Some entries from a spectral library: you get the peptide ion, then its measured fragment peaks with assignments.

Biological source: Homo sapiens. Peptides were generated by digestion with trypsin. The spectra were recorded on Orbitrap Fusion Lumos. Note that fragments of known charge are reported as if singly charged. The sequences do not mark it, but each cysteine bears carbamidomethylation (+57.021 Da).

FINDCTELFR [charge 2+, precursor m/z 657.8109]
110.071 2
120.081 15 imm F
129.102 5
136.076 4
147.113 2
156.077 3
175.119 5 y1
212.102 1
233.164 38 a2
235.118 7
253.129 26
261.159 9 b2
292.128 6
310.151 3
322.187 4 y2
389.181 1
435.270 3 y3
490.232 1 b4
556.247 1
564.312 3 y4
577.320 3
644.372 2
651.873 1
665.360 9 y5
772.431 2
825.392 13 y6
885.516 2
940.416 19 y7
950.399 1
999.555 3
1017.569 1
1037.435 6 y8-NH3
1054.460 100 y8
1065.429 3
1167.548 3 y9
1178.509 1
Reliability: secure, 99%